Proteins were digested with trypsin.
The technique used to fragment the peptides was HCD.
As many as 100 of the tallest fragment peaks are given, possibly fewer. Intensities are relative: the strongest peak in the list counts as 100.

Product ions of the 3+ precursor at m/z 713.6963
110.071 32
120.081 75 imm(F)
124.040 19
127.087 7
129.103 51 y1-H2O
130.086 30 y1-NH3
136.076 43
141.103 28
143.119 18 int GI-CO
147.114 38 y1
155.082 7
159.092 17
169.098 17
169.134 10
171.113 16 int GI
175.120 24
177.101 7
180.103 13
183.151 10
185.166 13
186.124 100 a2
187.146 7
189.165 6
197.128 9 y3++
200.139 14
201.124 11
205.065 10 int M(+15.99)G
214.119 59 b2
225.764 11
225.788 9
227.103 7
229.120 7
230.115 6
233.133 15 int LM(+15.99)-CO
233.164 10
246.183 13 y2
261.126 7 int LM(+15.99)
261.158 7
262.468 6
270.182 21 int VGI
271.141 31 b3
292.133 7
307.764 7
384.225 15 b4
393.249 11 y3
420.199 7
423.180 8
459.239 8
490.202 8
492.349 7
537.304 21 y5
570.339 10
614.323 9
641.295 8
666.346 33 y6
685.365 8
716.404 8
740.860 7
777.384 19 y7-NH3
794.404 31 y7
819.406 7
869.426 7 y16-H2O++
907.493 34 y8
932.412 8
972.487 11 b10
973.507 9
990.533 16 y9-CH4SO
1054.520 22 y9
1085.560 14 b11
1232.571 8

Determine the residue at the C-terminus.
K, lysine.

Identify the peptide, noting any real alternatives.
#1 NVGIVLM(+15.99)GDGLM(+15.99)IQEGSFVK (prob. 0.99)

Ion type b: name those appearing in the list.
b2, b3, b4, b10 and b11.